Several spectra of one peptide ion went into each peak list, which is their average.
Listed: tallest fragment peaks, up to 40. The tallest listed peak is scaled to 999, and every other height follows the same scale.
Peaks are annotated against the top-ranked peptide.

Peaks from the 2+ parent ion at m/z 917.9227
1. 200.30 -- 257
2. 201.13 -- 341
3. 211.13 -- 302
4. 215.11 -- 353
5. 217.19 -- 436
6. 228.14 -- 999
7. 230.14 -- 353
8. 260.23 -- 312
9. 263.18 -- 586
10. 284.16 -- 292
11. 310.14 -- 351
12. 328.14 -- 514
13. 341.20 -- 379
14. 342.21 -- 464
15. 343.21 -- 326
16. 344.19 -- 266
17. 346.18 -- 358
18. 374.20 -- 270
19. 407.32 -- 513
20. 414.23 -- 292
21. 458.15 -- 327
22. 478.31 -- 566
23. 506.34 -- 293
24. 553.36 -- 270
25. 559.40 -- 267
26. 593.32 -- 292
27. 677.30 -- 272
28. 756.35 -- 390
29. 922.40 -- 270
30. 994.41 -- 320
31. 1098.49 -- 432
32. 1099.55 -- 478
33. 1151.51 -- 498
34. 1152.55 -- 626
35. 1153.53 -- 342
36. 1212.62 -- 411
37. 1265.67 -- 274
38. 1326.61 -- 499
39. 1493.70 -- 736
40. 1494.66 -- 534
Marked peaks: 260.23 (y2 +LK), 407.32 (y3 +F), 478.31 (y4 +A), 593.32 (y5 +D), 756.35 (y6 +Y), 1099.55 (y9 +DN(deam)L), 1212.62 (y10 +L), 1326.61 (y11 +N), 217.19 (b2 +ES), 346.18 (b3 +E), 328.14 (b3-H2O)
Match: ESEYNLDN(deam)LYDAFLK
Chance of being right: 0.85
Alternative assignments: ESEYN(deam)LDNLYDAFLK (0.10)
Same sequence; the site is what is uncertain.
Chemical formula: C83H119N17O30; Calculated monoisotopic mass: 1833.8309 Da; Backbone bonds with an ion: 10 of 14

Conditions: Sample species: Escherichia coli. Precursor fragmentation: HCD. Fragment m/z values are accurate only to about 0.5.